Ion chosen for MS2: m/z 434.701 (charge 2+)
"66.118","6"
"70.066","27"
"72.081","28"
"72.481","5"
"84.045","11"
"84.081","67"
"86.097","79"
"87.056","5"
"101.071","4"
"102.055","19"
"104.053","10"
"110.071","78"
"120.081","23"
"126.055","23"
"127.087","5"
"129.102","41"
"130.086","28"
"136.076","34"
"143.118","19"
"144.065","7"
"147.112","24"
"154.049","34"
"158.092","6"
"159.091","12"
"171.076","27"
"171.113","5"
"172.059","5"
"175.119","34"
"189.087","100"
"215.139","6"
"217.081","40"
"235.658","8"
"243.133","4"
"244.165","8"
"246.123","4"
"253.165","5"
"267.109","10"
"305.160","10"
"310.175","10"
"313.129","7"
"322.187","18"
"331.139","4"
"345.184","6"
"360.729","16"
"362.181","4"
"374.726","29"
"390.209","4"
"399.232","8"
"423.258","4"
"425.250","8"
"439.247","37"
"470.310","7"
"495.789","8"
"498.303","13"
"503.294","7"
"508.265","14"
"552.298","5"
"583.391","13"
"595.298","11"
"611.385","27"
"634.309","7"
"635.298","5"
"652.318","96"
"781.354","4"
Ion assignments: 175.119 (y1); 322.187 (y2); 508.265 (y3); 595.298 (y4); 652.318 (y5); 781.354 (y6); 217.081 (b2); 158.092 (y1-NH3); 305.160 (y2-NH3); 634.309 (y5-H2O); 635.298 (y5-NH3); 189.087 (a2); 313.129 (int(GSW-H2O)); 331.139 (int(GSW)); 84.045 (E-H2O immonium); 102.055 (E immonium); 120.081 (F immonium); 159.091 (W immonium)
First choice: SEGSWFR 99%
Chemical formula: C39H53N11O12 | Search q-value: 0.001 | Source protein: Protein NipSnap homolog 1 (Nipsnap1, O55125) | Protein positions: 39-45 | Observed mass: 867.387 Da | Stretches of unproven order: none

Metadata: The material is from Mus musculus. The protease used was trypsin. Peptides were fragmented with HCD and the spectra were recorded on Q Exactive Plus.